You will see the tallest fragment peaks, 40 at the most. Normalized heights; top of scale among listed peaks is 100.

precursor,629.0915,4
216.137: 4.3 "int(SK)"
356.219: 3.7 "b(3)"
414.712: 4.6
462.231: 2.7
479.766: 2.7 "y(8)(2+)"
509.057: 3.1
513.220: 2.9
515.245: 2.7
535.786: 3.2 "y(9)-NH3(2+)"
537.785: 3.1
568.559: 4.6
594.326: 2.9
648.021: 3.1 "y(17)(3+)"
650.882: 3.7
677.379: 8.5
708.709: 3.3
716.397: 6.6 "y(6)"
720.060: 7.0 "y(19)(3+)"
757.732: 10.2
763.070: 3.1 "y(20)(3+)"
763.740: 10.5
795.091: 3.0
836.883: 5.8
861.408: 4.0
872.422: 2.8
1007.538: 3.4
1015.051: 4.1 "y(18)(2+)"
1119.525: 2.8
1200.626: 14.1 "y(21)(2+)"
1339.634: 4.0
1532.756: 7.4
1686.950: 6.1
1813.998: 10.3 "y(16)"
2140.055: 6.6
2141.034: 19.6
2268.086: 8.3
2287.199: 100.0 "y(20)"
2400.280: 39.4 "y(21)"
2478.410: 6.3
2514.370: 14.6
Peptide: IIEESKQGESLVLENKPENTKK
Chance of being right: 90%
Modified residues: none | Formula: C108H185N29O39 | Calculated mass: 2512.3384 Da | Explained intensity: 56% | Cleavages seen: 8 of 21 | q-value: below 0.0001 | Protein's organism: Flavobacterium johnsoniae | Observed mass: 2512.337 Da | Residues whose order the peaks leave open: Q7-E14, N15-K16, P17-K22

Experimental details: Taxonomy: Flavobacterium johnsoniae. enzyme=trypsin. The experiment used timsTOF Pro as its mass spectrometer.